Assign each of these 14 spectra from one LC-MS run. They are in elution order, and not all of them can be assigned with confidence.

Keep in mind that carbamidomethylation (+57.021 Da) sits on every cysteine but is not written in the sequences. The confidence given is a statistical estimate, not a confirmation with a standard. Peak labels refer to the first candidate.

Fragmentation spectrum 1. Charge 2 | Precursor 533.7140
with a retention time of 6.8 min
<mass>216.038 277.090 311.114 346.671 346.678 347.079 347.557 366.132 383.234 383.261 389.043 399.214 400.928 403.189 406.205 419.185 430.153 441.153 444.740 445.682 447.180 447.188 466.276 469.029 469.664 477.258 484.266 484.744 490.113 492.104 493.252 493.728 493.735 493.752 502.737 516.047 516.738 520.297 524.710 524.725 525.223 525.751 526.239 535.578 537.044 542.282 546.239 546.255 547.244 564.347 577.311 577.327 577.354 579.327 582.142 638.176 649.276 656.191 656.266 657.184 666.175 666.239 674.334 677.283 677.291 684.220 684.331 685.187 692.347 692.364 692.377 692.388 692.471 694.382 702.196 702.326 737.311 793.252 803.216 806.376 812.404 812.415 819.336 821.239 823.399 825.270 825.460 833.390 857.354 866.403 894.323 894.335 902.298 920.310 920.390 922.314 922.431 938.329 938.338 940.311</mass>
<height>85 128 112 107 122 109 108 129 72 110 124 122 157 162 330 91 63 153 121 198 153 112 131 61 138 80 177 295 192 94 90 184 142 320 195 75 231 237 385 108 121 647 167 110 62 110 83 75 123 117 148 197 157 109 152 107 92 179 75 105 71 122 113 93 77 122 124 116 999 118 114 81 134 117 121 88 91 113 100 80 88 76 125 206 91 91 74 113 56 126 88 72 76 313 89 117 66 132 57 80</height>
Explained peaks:
383.23 → y3
520.30 → y4
577.33 → y5
692.35 → y6
346.68 → y6 2+
823.40 → y7
490.11 → b3
821.24 → b6
920.31 → b7
674.33 → y6-H2O
806.38 → y7-NH3
403.19 → y7-H2O 2+
666.18 → b5-H2O
902.30 → b7-H2O
216.04 → a1
347.08 → a2
793.25 → a6
524.71 → prec-H2O 2+
441.15 → MDGH internal
Proposed sequence: Y[Phospho]MDGHHVK
How sure: confident, 99%
Organism: Homo sapiens

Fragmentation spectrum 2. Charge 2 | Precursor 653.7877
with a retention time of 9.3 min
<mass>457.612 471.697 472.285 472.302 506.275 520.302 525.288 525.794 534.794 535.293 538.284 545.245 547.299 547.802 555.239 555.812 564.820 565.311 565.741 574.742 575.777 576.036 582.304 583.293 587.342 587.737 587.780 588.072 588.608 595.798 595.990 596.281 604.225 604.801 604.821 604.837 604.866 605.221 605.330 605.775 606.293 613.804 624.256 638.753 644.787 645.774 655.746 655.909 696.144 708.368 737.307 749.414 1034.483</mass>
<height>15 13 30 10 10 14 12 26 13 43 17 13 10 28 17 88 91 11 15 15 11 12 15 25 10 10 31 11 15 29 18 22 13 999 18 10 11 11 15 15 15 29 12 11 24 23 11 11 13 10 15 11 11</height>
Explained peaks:
472.29 → y4
737.31 → b6-H3PO4
1034.48 → b9-H3PO4
604.80 → prec-H3PO4 2+
644.79 → prec-H2O 2+
Proposed sequence: S[Phospho]RSRTS[Phospho]PVTR
How sure: unlikely, 30%
Other candidates: SRS[Phospho]RTS[Phospho]PVTR [unlikely, 15%]; S[Phospho]RS[Phospho]RTSPVTR [unlikely, 5%]; other [possible, 50%]
The doubt is over which residue is modified.

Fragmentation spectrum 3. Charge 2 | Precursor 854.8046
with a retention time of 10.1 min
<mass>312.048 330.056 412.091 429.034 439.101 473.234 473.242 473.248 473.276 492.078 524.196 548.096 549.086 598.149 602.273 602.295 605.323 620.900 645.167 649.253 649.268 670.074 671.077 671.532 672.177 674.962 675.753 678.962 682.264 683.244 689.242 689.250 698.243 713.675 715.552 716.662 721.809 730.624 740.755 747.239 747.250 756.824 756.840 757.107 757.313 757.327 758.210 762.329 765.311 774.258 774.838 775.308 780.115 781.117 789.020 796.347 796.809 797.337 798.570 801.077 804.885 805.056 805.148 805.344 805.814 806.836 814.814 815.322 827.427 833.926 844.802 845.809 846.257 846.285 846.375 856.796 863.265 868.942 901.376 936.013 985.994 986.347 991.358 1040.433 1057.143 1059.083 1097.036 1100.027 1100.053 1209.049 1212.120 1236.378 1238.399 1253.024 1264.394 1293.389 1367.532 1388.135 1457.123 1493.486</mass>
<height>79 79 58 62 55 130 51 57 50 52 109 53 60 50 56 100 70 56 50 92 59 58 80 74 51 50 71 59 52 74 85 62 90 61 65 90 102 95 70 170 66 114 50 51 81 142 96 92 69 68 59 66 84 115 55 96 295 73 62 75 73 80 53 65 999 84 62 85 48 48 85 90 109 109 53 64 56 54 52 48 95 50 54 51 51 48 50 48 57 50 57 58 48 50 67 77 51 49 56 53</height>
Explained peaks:
473.23 → y5
602.27 → y6
1493.49 → y13
747.24 → y13 2+
863.27 → b7
1236.38 → b10
1293.39 → b11
698.24 → y13-H3PO4 2+
805.81 → prec-H3PO4 2+
845.81 → prec-H2O 2+
846.29 → prec-NH3 2+
Proposed sequence: SKPS[Phospho]S[Phospho]SEEDEGPGDK
How sure: unlikely, 35%
Other candidates: SKPSS[Phospho]S[Phospho]EEDEGPGDK [unlikely, 30%]; SKPS[Phospho]SS[Phospho]EEDEGPGDK [unlikely, 25%]
The doubt is over which residue is modified.
Organism: Homo sapiens

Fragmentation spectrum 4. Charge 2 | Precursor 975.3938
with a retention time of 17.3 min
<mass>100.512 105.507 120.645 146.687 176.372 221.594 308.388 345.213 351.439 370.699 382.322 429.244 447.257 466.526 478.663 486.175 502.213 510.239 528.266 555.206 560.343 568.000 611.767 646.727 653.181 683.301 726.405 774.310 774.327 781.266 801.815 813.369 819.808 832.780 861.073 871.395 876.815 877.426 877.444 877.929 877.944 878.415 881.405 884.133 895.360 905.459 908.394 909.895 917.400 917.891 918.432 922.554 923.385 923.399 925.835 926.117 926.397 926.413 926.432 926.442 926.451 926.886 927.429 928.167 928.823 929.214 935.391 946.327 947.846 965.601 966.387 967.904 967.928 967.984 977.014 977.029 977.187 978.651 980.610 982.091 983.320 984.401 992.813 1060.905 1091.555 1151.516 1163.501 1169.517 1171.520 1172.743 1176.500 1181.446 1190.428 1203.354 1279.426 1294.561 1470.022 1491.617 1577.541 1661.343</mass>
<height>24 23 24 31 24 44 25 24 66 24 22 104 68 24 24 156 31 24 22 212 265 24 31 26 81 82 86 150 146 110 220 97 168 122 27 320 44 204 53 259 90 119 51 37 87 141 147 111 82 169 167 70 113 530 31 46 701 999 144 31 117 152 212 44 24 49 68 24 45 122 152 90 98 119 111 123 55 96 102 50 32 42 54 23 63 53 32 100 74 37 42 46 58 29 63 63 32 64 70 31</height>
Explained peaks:
447.26 → y4
560.34 → y5
905.46 → y8
1169.52 → y10
813.37 → y14 2+
653.18 → b5
781.27 → b6
429.24 → y4-H2O
1151.52 → y10-H2O
555.21 → b5-H3PO4
683.30 → b6-H3PO4
646.73 → b11-H3PO4 2+
926.40 → prec-H3PO4 2+
966.39 → prec-H2O 2+
Proposed sequence: [Acetyl]-S[Phospho]DQEAKPS[Phospho]TEDLGDKK
How sure: probable, 85%
Other candidates: other [unlikely, 15%]
Organism: Homo sapiens

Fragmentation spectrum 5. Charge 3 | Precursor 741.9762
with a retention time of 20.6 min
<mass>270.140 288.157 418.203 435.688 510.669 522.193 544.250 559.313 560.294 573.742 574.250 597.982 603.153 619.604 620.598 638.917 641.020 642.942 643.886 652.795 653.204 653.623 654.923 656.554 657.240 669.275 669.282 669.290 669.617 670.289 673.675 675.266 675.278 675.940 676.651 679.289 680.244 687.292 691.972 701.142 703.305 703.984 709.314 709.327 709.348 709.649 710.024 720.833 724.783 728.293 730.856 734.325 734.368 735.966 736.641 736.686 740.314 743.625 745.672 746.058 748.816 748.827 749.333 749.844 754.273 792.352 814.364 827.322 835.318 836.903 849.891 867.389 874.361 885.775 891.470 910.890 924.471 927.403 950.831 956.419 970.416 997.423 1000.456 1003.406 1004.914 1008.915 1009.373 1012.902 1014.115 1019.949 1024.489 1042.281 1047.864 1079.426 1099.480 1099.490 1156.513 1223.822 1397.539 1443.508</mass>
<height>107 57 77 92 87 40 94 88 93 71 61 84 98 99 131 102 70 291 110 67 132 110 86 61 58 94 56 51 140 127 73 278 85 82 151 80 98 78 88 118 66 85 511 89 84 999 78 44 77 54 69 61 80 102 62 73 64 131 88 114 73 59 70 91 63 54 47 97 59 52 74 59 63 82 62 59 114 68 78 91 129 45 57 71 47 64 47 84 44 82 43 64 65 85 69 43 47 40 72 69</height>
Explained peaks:
559.31 → y5
748.83 → y14 2+
792.35 → y15 2+
675.27 → y19 3+
288.16 → b3
740.31 → y14-NH3 2+
1003.41 → y19-H2O 2+
1019.95 → y20-H3PO4 2+
270.14 → b3-H2O
687.29 → b8-H3PO4
709.31 → prec-H3PO4 3+
735.97 → prec-H2O 3+
709.65 → prec-H3PO4 3+ iso1
749.33 → y14 2+ iso1
Proposed sequence: SLSS[Phospho]GESGPGS[Phospho]PTHSHSLSPR
How sure: unlikely, 20%
Other candidates: SLSS[Phospho]GESGPGSPTHS[Phospho]HSLSPR [unlikely, 15%]; S[Phospho]LSSGESGPGS[Phospho]PTHSHSLSPR [unlikely, 10%]; SLS[Phospho]SGESGPGS[Phospho]PTHSHSLSPR [unlikely, 10%]; other [possible, 45%]
The doubt is over which residue is modified.

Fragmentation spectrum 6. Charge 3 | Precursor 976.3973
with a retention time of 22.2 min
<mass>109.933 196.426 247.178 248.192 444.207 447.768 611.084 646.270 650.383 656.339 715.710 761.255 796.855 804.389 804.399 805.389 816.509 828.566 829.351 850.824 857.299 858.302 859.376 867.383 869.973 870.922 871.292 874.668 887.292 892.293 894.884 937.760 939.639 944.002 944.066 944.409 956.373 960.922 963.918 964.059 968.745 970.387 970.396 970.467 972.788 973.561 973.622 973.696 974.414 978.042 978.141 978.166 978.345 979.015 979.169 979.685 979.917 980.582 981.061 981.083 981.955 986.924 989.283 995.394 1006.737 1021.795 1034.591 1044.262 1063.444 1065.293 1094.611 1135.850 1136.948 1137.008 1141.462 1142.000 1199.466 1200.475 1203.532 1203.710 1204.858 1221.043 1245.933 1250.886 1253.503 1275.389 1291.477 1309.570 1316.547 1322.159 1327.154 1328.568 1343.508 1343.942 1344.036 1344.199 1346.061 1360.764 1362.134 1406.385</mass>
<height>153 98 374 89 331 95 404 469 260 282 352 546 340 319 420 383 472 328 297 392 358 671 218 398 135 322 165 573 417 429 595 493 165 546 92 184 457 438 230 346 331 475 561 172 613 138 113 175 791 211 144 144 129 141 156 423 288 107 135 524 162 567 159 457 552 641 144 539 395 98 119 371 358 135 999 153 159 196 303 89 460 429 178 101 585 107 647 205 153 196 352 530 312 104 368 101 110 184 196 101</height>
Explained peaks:
956.37 → y16 2+
1141.46 → y20 2+
1343.51 → y24 2+
444.21 → b4
646.27 → b6
986.92 → b19-H2O 2+
970.40 → prec-H2O 3+
Proposed sequence: LQDSSDPDTGSEEEGSSRLS[Phospho]PPHS[Phospho]PR
How sure: unlikely, 25%
Other candidates: LQDSSDPDTGSEEEGSS[Phospho]RLS[Phospho]PPHSPR [unlikely, 5%]; LQDSSDPDTGSEEEGSS[Phospho]RLSPPHS[Phospho]PR [unlikely, 5%]; LQDSSDPDTGSEEEGS[Phospho]SRLS[Phospho]PPHSPR [unlikely, 5%]; other [possible, 60%]
The doubt is over which residue is modified.

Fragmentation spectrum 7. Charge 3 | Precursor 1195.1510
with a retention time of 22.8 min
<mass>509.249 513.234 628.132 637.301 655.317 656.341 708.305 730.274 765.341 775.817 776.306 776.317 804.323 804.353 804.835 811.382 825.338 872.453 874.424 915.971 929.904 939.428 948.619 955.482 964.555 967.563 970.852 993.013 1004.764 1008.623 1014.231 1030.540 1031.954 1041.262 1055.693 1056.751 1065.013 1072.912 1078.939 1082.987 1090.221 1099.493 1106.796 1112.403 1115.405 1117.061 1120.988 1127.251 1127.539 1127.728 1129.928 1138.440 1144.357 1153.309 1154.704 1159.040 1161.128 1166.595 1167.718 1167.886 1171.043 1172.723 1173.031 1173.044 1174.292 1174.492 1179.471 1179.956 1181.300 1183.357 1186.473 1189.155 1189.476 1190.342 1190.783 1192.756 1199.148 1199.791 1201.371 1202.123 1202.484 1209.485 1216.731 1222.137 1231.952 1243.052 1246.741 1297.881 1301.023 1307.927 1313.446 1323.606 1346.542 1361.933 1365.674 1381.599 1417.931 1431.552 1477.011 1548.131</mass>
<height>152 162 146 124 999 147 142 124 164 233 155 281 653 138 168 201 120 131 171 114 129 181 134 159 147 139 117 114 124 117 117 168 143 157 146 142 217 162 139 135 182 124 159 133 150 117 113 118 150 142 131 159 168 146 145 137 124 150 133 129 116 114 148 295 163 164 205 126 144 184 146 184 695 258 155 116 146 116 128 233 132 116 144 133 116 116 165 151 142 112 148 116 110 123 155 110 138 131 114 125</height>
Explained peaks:
509.25 → y5
637.30 → y6
811.38 → y8
939.43 → y9
775.82 → y14 2+
804.32 → y15 2+
1078.94 → y20 2+
708.31 → b7
1186.47 → b11
1189.16 → prec-H2O 3+
1189.48 → prec-NH3 3+
776.32 → y14 2+ iso1
Proposed sequence: QGGYSQSNYNSPGSGQNYSGPPSSY[Phospho]QSSQGGYGR
How sure: possible, 55%
Other candidates: QGGYSQSNYNSPGSGQNYSGPPSS[Phospho]YQSSQGGYGR [unlikely, 10%]; QGGYSQSNYNSPGSGQNY[Phospho]SGPPSSYQSSQGGYGR [unlikely, 10%]; QGGYSQSNYNSPGSGQNYSGPPS[Phospho]SYQSSQGGYGR [unlikely, 5%]; other [unlikely, 20%]
The doubt is over which residue is modified.
Organism: Homo sapiens

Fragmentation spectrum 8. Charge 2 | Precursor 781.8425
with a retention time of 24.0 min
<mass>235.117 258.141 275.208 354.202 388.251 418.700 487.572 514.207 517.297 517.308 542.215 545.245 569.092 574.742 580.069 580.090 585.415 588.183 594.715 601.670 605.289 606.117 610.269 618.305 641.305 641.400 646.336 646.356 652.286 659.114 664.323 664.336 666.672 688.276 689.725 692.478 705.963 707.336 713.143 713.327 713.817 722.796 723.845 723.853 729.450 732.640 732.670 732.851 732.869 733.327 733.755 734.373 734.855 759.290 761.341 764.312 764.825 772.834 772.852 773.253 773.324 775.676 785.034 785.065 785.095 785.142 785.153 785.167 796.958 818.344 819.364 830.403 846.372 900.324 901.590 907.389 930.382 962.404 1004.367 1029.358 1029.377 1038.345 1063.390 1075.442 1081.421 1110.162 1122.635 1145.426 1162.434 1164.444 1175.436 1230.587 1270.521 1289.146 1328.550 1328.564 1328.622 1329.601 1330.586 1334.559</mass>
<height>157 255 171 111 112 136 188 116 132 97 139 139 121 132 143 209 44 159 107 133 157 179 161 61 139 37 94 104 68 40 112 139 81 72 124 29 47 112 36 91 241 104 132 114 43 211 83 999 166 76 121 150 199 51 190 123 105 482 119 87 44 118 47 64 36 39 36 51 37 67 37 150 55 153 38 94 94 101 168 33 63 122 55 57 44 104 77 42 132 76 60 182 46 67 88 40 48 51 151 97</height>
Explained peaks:
388.25 → y3
517.30 → y4
646.34 → y5
1328.56 → y11
235.12 → b2
588.18 → b5
1175.44 → b10
258.14 → y2-NH3
1230.59 → y11-H3PO4
664.32 → y12-H3PO4 2+
819.36 → b8-H3PO4
1270.52 → b11-H2O
732.85 → prec-H3PO4 2+
772.83 → prec-H2O 2+
773.32 → prec-NH3 2+
Proposed sequence: HPAS[Phospho]DSEIEELQK
How sure: probable, 90%
Other candidates: HPASDS[Phospho]EIEELQK [unlikely, 5%]
The doubt is over which residue is modified.
Organism: Homo sapiens

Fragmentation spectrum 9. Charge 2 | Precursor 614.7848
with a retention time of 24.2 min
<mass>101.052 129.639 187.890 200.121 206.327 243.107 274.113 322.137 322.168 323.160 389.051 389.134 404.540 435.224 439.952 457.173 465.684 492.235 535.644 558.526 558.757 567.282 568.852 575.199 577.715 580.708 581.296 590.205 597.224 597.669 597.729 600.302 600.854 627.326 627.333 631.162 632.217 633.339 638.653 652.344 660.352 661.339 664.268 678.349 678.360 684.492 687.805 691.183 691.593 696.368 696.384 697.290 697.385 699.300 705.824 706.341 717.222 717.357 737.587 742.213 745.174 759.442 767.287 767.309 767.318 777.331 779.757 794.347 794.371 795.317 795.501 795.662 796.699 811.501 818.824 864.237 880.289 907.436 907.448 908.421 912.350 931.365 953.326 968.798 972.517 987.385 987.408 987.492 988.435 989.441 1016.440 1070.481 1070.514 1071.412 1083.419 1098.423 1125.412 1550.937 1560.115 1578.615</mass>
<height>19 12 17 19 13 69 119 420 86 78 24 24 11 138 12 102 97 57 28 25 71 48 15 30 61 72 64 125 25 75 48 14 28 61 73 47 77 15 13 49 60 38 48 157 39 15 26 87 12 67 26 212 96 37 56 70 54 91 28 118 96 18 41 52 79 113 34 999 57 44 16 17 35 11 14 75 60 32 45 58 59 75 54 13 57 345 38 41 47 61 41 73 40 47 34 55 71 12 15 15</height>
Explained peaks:
697.29 → y6
794.35 → y7
907.44 → y8
1070.48 → y9
322.14 → b3
435.22 → b4
717.36 → b7
696.37 → y7-H3PO4
777.33 → y7-NH3
972.52 → y9-H3PO4
Proposed sequence: SAYLPGQTS[Phospho]PK
How sure: likely, 80%
Other candidates: SAYLPGQT[Phospho]SPK [unlikely, 15%]
The doubt is over which residue is modified.
Organism: Homo sapiens

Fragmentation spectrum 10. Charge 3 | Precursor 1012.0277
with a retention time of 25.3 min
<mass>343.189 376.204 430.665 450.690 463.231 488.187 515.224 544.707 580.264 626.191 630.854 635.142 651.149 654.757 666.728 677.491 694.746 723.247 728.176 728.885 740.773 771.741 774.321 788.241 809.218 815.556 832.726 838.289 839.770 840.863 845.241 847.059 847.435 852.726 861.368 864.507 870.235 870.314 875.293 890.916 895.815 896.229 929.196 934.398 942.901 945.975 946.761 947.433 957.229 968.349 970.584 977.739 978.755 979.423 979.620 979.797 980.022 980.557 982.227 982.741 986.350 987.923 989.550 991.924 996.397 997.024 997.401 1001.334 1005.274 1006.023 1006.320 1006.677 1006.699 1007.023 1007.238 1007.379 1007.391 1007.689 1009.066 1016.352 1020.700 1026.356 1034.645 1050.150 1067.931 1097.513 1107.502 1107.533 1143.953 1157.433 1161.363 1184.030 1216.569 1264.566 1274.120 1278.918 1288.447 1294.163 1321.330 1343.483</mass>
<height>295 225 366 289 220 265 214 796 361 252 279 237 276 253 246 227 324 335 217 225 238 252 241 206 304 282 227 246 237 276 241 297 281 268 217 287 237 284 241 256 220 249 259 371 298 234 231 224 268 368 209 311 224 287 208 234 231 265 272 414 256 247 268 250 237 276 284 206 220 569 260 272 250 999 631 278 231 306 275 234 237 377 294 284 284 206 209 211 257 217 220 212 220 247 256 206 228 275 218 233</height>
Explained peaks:
430.67 → y8 2+
544.71 → y12 2+
654.76 → y14 2+
740.77 → y16 2+
845.24 → b10
1161.36 → b13-H2O
1006.02 → prec-H2O 3+
Proposed sequence: GGGGY[Phospho]GGSGDGYNGFGNDGGYGGGGPGY[Phospho]SGGSR
How sure: unlikely, 15%
Other candidates: GGGGYGGSGDGYNGFGNDGGY[Phospho]GGGGPGY[Phospho]SGGSR [unlikely, 15%]; GGGGYGGSGDGY[Phospho]NGFGNDGGYGGGGPGY[Phospho]SGGSR [unlikely, 5%]; other [likely, 65%]
The doubt is over which residue is modified.

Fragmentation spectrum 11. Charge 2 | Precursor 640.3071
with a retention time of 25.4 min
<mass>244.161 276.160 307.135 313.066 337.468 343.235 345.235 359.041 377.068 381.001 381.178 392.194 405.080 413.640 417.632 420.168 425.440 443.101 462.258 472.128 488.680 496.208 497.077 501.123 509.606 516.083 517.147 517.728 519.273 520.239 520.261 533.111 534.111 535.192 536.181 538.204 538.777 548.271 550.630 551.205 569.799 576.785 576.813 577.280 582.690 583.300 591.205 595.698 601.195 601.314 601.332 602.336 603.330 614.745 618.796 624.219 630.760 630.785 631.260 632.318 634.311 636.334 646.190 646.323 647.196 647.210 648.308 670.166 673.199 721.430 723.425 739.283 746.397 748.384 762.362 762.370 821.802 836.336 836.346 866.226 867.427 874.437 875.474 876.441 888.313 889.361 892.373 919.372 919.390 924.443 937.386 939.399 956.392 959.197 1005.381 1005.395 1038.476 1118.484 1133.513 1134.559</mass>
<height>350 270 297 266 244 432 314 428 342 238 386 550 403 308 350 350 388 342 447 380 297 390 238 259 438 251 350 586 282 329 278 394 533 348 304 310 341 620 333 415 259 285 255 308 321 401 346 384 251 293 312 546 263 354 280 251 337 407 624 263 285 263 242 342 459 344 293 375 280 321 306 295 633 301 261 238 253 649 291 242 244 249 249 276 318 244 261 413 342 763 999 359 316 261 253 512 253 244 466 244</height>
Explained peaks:
343.24 → y3
1038.48 → y8
836.34 → b7
937.39 → b8
517.73 → b9 2+
1133.51 → b10
919.37 → b8-H2O
Proposed sequence: GAIDHY[Phospho]VTPVK
How sure: probable, 90%
Organism: Homo sapiens

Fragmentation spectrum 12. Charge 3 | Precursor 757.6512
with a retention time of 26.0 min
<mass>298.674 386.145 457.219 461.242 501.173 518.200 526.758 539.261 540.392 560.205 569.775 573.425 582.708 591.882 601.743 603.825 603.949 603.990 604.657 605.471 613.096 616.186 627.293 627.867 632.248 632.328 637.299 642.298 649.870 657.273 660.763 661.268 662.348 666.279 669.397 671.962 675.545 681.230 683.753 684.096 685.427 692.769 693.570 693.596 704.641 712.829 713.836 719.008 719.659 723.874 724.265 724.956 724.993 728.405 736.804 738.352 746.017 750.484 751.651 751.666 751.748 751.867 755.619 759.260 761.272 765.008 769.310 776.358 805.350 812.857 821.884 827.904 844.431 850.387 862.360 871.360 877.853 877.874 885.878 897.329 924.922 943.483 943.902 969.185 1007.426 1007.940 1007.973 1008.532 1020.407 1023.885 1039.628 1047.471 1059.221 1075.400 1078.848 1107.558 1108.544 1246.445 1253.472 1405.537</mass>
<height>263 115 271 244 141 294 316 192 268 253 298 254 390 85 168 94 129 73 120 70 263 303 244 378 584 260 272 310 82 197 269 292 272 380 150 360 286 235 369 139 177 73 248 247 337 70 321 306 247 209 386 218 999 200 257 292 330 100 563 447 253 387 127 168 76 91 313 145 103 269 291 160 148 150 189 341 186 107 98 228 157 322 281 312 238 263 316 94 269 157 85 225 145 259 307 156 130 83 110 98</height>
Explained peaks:
850.39 → y7
632.33 → y11 2+
738.35 → y13 2+
885.88 → y15 2+
1007.43 → y17 2+
386.15 → b3
501.17 → b4
582.71 → b9 2+
632.25 → b10 2+
660.76 → b11 2+
812.86 → y14-H2O 2+
1246.45 → b10-NH3
897.33 → b15-NH3 2+
724.99 → prec-H3PO4 3+
751.65 → prec-H2O 3+
661.27 → b11 2+ iso1
Proposed sequence: CPQDQS[Phospho]PDRVGTEMEQVSK
How sure: confident, 98%
Organism: Homo sapiens

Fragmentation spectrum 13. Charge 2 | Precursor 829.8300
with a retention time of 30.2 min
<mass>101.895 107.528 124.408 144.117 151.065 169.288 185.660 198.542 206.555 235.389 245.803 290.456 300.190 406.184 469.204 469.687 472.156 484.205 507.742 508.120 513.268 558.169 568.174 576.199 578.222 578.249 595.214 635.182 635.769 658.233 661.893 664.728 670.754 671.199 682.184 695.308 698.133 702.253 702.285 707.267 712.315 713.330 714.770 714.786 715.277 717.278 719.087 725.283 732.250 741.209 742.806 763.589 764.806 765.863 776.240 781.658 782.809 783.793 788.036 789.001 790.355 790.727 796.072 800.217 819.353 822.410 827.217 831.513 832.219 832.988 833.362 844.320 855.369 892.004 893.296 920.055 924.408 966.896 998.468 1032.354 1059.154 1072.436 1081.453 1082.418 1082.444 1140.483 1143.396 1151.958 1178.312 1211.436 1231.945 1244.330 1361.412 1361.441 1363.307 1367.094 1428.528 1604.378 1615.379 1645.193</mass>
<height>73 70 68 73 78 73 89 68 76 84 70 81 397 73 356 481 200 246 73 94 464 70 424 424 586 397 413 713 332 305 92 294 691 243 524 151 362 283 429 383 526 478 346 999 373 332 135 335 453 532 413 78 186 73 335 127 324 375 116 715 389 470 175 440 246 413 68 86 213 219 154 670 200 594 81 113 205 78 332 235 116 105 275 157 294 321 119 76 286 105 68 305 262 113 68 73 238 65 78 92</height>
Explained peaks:
578.22 → y4
707.27 → y5
844.32 → y6
1072.44 → y8
658.23 → y9 2+
1428.53 → y10
714.77 → y10 2+
702.25 → b5
1081.45 → b8
715.28 → y10 2+ iso1
Proposed sequence: MVIY[Phospho]DLHESTY[Phospho]K
How sure: probable, 90%
Organism: Homo sapiens

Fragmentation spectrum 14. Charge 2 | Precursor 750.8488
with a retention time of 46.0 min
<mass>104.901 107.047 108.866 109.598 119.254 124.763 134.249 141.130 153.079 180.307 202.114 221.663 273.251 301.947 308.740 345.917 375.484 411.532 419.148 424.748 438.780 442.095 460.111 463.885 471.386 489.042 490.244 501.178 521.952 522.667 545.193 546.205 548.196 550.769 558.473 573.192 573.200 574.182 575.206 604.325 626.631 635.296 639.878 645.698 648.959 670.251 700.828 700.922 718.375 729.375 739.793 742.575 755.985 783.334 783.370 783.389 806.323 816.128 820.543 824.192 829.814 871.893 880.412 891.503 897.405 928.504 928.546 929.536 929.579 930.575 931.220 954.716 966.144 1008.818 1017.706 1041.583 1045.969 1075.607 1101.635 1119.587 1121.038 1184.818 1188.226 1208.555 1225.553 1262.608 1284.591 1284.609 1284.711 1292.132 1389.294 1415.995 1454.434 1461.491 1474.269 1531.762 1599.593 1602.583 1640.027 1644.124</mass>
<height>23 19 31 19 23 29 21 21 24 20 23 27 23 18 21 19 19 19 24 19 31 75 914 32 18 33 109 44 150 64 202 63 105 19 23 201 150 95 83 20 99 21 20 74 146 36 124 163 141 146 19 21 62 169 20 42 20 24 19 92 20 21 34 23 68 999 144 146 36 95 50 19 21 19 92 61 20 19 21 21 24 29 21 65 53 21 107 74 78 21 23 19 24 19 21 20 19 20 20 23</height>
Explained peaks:
490.24 → y4
718.38 → y6
928.50 → y8
1041.58 → y9
1284.61 → y10
460.11 → b3
573.19 → b4
670.25 → b5
783.33 → b6
1225.55 → b10
442.10 → b3-H2O
Proposed sequence: TDY[Phospho]IPLLDVDEK
How sure: confident, 98%
Organism: Homo sapiens

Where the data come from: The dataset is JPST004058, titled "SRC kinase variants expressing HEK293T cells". The material is from Homo sapiens. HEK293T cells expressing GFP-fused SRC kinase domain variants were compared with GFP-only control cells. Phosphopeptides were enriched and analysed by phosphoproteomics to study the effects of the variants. The sample: strain: HEK293T; material: cell lysate; extract: TiO2 phosphopeptide enrichment. Proteins were cut into peptides with trypsin.